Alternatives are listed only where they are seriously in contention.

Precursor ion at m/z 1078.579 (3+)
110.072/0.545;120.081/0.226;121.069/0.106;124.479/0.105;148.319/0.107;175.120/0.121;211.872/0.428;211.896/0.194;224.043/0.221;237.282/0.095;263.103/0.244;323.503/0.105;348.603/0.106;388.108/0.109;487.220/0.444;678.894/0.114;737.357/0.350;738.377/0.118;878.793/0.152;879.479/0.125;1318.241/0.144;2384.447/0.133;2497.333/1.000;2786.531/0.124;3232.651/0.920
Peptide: [Gln->pyro-Glu]-QIFDIHGLDTQIIAASIRHPQHVTEAALR [low]
Ions assigned:
2497.333 y23
110.072 immonium H
487.220 b4
737.357 b6
263.103 internal FD
120.081 immonium F
879.479 y8-NH3
175.120 y1

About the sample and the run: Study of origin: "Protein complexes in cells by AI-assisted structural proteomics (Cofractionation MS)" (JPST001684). Sample organism: Bacillus subtilis subsp. subtilis str. 168. Recorded for this sample: strain: 168. The protein sample was treated with trypsin for digestion. MS used: Q Exactive.